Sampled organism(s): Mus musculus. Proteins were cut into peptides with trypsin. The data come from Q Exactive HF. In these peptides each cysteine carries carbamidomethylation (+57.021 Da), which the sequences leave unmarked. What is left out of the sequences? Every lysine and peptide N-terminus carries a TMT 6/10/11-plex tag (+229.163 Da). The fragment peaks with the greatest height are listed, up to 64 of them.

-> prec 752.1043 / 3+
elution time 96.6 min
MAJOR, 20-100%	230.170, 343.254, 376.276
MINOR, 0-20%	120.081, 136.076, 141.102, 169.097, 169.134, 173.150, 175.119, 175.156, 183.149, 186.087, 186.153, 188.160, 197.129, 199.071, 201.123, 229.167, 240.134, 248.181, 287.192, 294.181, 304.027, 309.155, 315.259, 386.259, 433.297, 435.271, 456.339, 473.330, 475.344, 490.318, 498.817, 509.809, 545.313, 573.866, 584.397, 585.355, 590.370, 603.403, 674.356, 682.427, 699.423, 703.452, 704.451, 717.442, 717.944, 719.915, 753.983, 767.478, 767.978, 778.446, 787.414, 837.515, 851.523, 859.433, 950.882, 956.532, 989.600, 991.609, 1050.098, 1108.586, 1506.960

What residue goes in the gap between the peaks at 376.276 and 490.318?
That is a gap of 114.042, so it matches asparagine (N) (residue mass 114.043).

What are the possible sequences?
LLQDFFN(+0.98)GKELNK (prob. 0.98)

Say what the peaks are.
230.170 whole tag, 376.276 y1, 343.254 b1, 573.866 y6(2+), 699.423 b4, 120.081 Imm-F, 315.259 a1, 456.339 b2, 490.318 y2, 603.403 y3, 1108.586 b7, 778.446 y9(2+), 956.532 y12(2+), 584.397 b3

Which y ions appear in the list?
y1, y2, y3, y6, y9 and y12.

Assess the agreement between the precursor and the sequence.
We calculate m/z 752.1065, so the error is -3.0 ppm.